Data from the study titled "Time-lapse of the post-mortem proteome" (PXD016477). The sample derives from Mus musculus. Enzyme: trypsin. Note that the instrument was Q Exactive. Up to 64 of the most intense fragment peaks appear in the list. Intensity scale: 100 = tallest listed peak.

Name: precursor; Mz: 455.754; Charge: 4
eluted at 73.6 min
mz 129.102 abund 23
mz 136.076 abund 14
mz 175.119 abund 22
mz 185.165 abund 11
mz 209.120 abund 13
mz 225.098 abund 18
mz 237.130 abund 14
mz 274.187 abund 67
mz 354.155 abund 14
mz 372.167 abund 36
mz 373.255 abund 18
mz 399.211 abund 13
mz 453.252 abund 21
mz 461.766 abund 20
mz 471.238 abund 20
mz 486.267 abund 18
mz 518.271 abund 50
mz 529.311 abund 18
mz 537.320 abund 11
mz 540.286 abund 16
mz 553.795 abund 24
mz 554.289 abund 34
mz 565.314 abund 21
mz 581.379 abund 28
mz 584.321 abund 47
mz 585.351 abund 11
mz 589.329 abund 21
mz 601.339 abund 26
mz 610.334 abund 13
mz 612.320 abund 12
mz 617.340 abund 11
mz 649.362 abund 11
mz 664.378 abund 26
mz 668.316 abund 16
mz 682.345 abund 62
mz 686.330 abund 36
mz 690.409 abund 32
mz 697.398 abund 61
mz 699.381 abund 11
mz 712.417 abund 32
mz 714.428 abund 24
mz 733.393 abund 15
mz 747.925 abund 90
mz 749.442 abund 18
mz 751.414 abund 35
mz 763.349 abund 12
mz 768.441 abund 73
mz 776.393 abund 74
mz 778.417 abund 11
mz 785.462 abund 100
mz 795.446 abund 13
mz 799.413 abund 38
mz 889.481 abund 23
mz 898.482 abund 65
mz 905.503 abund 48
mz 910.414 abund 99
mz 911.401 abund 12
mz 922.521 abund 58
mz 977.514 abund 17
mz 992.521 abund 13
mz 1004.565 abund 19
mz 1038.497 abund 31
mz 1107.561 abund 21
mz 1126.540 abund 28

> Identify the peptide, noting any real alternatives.
FSHVGTGIVHAINNVVR - very strong, 99%

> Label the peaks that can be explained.
175.119 y1, 274.187 y2, 373.255 y3, 601.339 y5, 714.428 y6, 785.462 y7, 922.521 y8, 461.766 y8^2, 529.311 y15^3, 372.167 b3, 471.238 b4, 686.330 b7, 799.413 b8, 898.482 b9, 518.271 b10^2, 553.795 b11^2, 610.334 b12^2, 584.321 y5-17, 697.398 y6-17, 768.441 y7-17, 905.503 y8-17, 453.252 y8-17^2, 1004.565 y9-17, 354.155 b3-18, 668.316 b7-18, 225.098 int(SH)

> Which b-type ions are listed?
b3, b4, b7, b8, b9, b10, b11 and b12.